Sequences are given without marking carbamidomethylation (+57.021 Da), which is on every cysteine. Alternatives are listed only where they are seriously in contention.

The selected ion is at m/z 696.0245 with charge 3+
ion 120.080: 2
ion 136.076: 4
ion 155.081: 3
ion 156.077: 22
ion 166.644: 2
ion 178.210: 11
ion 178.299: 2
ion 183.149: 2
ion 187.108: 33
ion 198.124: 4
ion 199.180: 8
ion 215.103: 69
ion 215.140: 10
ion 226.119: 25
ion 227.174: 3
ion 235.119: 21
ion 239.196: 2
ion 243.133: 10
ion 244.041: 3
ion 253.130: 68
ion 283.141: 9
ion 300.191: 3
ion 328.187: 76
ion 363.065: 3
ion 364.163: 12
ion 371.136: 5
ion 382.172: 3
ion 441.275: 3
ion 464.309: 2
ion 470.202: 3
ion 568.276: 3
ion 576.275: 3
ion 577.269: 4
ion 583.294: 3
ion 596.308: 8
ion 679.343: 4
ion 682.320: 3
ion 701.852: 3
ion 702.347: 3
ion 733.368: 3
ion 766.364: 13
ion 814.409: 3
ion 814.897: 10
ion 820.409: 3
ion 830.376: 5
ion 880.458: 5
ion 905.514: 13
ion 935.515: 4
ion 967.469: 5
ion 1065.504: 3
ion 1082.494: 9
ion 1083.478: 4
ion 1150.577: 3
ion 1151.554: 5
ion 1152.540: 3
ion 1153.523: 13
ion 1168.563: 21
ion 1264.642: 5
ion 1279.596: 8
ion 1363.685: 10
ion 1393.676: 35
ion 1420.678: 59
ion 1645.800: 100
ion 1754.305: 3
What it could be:
1) DVILPQGPLADFSHTIEPH, probability 99%
PTMs: none; Elemental formula: C95H144N24O29; Monoisotopic mass: 2085.0531 Da; Error: -0.7 ppm; Explained intensity: 78%; Bonds covered: 14 of 18; Neutral mass: 2085.052 Da
Fragment annotation:
  120.080 immonium F
  155.081 internal-GP
  156.077 y1
  187.108 a2
  198.124 internal-PQ-28
  199.180 internal-IL-28
  215.103 b2
  215.140 internal-TI
  226.119 internal-PQ
  227.174 internal-IL
  235.119 y2-18
  243.133 internal-IE
  253.130 y2
  283.141 internal-PQG
  300.191 a3
  328.187 b3
  364.163 y3-18
  382.172 y3
  441.275 b4
  577.269 y10^2
  596.308 y5
  701.852 y13-18^2
  733.368 y6
  766.364 y14-17^2
  814.409 y15-18^2
  814.897 y15-17^2
  820.409 y7
  967.469 y8
  1082.494 y9
  1153.523 y10
  1363.685 y12
  1420.678 y13
  1645.800 y15

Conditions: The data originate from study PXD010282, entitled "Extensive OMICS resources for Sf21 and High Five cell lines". The study covers Spodoptera frugiperda and Trichoplusia ni. The protease here was trypsin. Note that fragments of known charge are reported as if singly charged.